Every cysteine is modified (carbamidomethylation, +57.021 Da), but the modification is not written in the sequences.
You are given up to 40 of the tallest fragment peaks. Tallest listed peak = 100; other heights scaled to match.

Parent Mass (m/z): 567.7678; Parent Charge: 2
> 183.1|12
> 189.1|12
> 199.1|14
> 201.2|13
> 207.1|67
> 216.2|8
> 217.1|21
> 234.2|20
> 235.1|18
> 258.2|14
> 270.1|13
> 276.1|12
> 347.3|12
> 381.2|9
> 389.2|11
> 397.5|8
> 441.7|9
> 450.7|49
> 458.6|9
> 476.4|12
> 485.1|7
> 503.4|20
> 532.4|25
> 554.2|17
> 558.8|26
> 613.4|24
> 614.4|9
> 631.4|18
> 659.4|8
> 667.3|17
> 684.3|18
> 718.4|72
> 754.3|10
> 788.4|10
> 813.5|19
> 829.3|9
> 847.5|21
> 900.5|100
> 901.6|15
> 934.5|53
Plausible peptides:
1) EASESQNLEK, 99%
Modifications: none; Calculated monoisotopic mass: 1133.5200 Da; Precursor error: +0.9 ppm; Bonds covered: 6 of 9; From protein: BRCA1-A complex subunit RAP80 (Uimc1, Q5U5Q9); Protein positions: 10-19; Taxon: Mus musculus; Neutral mass: 1133.521 Da; Residues whose order the peaks leave open: E1-A2, N7-L8, E9-K10
Matched peaks: 183.1 [b2-H2O+] | 201.2 [b2+] | 258.2 [y2-H2O+] | 270.1 [b3-H2O+] | 276.1 [y2+] | 389.2 [y3+ or a4+] | 503.4 [y4+] | 558.8 [parent-H2O++] | 613.4 [y5-H2O+] | 631.4 [y5+] | 718.4 [y6+] | 847.5 [y7+] | 934.5 [y8+]

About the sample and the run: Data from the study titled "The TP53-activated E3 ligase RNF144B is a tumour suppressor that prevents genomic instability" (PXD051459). Sample: Mus musculus. Sample conditions: material: oncogene-expressing (E1A, HRas G12V) mouse embryonic fibroblasts; genotype: Rnf144b knockdown (shRNA); medium: DMEM with 10% FBS. The enzyme used for digestion was trypsin. Instrument and fragmentation method: Orbitrap Eclipse, HCD. Fragment tolerance: 0.5 m/z.